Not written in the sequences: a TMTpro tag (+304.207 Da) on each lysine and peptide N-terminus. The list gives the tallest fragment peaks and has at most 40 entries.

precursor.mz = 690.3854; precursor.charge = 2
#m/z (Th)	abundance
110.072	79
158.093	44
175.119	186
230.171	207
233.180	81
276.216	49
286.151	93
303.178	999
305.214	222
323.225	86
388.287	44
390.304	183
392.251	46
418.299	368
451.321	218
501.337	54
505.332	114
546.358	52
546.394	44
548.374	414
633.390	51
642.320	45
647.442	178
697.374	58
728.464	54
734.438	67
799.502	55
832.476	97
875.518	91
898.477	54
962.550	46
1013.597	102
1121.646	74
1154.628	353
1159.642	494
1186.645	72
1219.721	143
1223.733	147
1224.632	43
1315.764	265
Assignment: LM(+15.99)VQAVN(+0.98)QR
Est. probability: 95%
Modified residues: oxidation on M2 and deamidation on N7; Cleavages seen: 4 of 8
Interpreted peaks:
* 175.12 = y1+ +R
* 303.18 = y2+ +Q
* 418.30 = b1+ +L
* 962.55 = b6+
* 158.09 = y1-NH3+
* 286.15 = y2-NH3+
* 898.48 = y8-CH4SO+
* 501.34 = b2-CH4SO+
* 728.46 = b4-CH4SO+
* 799.50 = b5-CH4SO+
* 1013.60 = b7-CH4SO+
* 390.30 = a1+
* 305.21 = cleaved tag

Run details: Sample organism: Homo sapiens. Proteins were subjected to digestion with trypsin. Instrument: Q Exactive HF-X. Multiply charged fragments may be listed at their singly charged m/z, since the data were charge-deconvoluted.